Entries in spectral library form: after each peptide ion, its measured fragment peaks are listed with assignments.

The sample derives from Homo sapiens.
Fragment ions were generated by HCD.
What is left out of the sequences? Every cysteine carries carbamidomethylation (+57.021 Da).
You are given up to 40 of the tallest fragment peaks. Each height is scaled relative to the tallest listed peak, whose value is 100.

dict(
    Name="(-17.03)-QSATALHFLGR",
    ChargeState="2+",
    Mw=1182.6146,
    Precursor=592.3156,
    MZ=[110.071, 120.081, 129.102, 157.133, 171.113, 175.119, 181.097, 199.107, 232.140, 233.165, 285.010, 315.179, 328.165, 329.174, 339.203, 345.224, 346.175, 353.145, 355.070, 371.156, 371.722, 407.240, 410.237, 424.182, 431.265, 442.193, 457.765, 492.292, 507.291, 556.346, 583.310, 629.351, 664.338, 692.333, 724.434, 742.436, 813.473, 837.518, 839.398, 914.522],
    ab=[16, 24, 9, 8, 12, 11, 23, 16, 20, 9, 11, 29, 45, 9, 12, 24, 37, 53, 25, 28, 7, 10, 7, 45, 15, 21, 12, 65, 8, 39, 9, 100, 8, 17, 97, 47, 27, 8, 7, 8],
    label=["imm(H)", "imm(F)", "", "", "internal-LG", "y(1)", "", "", "y(2)", "", "", "y(5)++", "", "", "", "y(3)", "", "b(4)-H2O", "", "b(4)", "y(6)++", "y(7)++", "", "b(5)-H2O", "", "b(5)", "y(8)++", "y(4)", "", "", "prec-H2O++", "y(5)", "a(7)", "b(7)", "", "y(6)", "y(7)", "", "b(8)", "y(8)"]
)
ID confidence: high, 99%

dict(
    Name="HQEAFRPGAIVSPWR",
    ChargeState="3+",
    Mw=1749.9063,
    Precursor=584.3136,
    MZ=[110.072, 120.082, 138.067, 155.094, 158.093, 175.120, 248.116, 249.100, 266.127, 287.153, 377.160, 385.193, 395.168, 441.228, 458.254, 466.208, 504.260, 528.262, 532.624, 545.287, 554.292, 572.634, 578.308, 603.826, 632.318, 638.339, 643.365, 644.358, 647.346, 678.885, 734.403, 743.407, 757.443, 789.925, 790.420, 798.432, 798.927, 807.437, 812.934, 982.554],
    ab=[81, 4, 5, 17, 2, 15, 5, 17, 22, 3, 3, 6, 3, 7, 5, 3, 2, 2, 7, 8, 4, 34, 3, 3, 2, 3, 5, 10, 5, 21, 5, 92, 4, 3, 5, 7, 13, 100, 3, 20],
    label=["imm(H)", "imm(F)", "", "", "y(1)-NH3", "y(1)", "b(2)-H2O", "b(2)-NH3", "b(2)", "", "b(3)-H2O", "b(6)++", "b(3)", "y(3)-NH3", "y(3)", "b(4)", "internal-EAFR", "y(4)-NH3", "", "y(4)", "b(10)++", "", "prec-H2O+++", "b(11)++", "", "b(12)-H2O++", "y(11)++", "y(5)", "b(12)++", "y(12)++", "y(13)-H2O++", "y(13)++", "y(6)", "", "", "y(14)-H2O++", "y(14)-NH3++", "y(14)++", "", "y(9)"]
)
ID confidence: high, 99%

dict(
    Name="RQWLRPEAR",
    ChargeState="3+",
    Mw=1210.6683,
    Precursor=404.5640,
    MZ=[110.072, 112.087, 115.087, 129.103, 136.076, 157.109, 158.093, 159.092, 175.119, 222.130, 226.119, 227.103, 236.629, 240.147, 246.157, 253.166, 268.141, 285.167, 362.207, 370.720, 375.199, 384.882, 398.889, 443.252, 454.225, 455.222, 464.264, 469.771, 471.247, 472.252, 475.255, 483.769, 519.781, 528.294, 538.282, 556.339, 568.316, 576.819, 584.332, 601.358],
    ab=[21, 17, 20, 10, 9, 17, 13, 9, 45, 14, 10, 14, 16, 10, 100, 10, 10, 14, 9, 20, 9, 11, 43, 16, 9, 9, 18, 23, 26, 85, 11, 37, 16, 43, 16, 12, 12, 14, 20, 15],
    label=["", "imm(R-NH3)", "", "", "", "y(1)-H2O", "y(1)-NH3", "imm(W)", "y(1)", "", "", "internal-PE", "y(4)++", "", "y(2)", "", "b(2)-NH3", "b(2)", "b(5)-NH3++", "b(5)++", "y(3)", "", "prec-NH3+++", "a(3)", "b(3)-NH3", "y(4)-NH3", "y(7)++", "", "b(3)", "y(4)", "b(7)-NH3++", "b(7)++", "y(8)-NH3++", "y(8)++", "", "a(4)", "", "", "b(4)", ""]
)
ID confidence: high, 99%

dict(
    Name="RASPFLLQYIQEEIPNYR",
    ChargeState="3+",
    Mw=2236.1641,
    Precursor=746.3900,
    MZ=[120.081, 136.076, 175.119, 212.102, 241.081, 242.150, 249.159, 258.108, 336.693, 369.138, 370.122, 387.150, 393.236, 405.212, 457.267, 515.751, 532.252, 538.798, 549.278, 559.297, 644.392, 662.361, 672.382, 713.390, 723.888, 757.470, 785.466, 791.404, 885.528, 902.438, 913.524, 920.447, 1030.495, 1031.485, 1048.497, 1076.588, 1161.608, 1189.672, 1318.725, 1324.649],
    ab=[11, 36, 8, 5, 4, 13, 7, 8, 6, 4, 4, 7, 14, 6, 6, 10, 13, 15, 100, 18, 9, 29, 66, 8, 5, 9, 32, 31, 7, 5, 64, 41, 10, 15, 49, 40, 17, 18, 4, 10],
    label=["imm(F)", "imm(Y)", "y(1)", "internal-PN", "", "internal-LQ", "", "internal-QE", "b(6)++", "internal-QEE-H2O", "", "internal-QEE", "b(7)++", "internal-LQY", "b(8)++", "y(8)-H2O++", "y(4)-NH3", "b(9)++", "y(4)", "b(5)", "", "y(5)", "b(6)", "", "b(12)++", "a(7)", "b(7)", "y(6)", "a(8)", "y(7)-H2O", "b(8)", "y(7)", "y(8)-H2O", "y(8)-NH3", "y(8)", "b(9)", "", "b(10)", "", "y(10)"]
)
ID confidence: high, 99%